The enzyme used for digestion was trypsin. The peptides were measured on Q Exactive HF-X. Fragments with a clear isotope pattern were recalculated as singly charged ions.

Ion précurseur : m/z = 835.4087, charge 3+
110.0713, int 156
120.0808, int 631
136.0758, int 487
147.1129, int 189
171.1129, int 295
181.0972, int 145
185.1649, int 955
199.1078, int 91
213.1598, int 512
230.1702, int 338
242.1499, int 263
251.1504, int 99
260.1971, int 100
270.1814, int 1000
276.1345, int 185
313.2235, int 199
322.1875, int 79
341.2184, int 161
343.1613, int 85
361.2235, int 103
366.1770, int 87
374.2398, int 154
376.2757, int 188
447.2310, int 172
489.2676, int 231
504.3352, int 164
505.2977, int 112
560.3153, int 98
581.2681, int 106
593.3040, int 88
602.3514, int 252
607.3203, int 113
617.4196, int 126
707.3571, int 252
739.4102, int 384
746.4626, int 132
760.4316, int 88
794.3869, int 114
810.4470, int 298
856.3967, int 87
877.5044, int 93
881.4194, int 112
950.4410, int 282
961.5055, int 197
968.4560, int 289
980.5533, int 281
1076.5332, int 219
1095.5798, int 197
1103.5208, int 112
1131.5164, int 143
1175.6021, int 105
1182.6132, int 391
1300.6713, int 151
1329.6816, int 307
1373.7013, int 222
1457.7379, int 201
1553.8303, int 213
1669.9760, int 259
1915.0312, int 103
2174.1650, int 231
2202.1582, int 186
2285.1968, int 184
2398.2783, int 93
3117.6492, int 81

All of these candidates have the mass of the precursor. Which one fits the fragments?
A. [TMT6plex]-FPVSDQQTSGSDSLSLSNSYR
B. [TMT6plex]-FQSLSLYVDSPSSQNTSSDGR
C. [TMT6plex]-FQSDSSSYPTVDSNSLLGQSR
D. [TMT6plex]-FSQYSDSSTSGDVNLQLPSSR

C, that is, [TMT6plex]-FQSDSSSYPTVDSNSLLGQSR.

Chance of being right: 99%
Fragment assignments:
  120.0808 F immonium
  136.0758 Y immonium
  230.1702 whole tag
  447.2310 y4
  505.2977 b2
  560.3153 y5
  707.3571 b4
  760.4316 y7
  794.3869 b5
  881.4194 b6
  950.4410 b7-18
  961.5055 y9
  968.4560 b7
  1076.5332 y10
  1103.5208 a8
  1131.5164 b8
  1175.6021 y11
  1373.7013 y13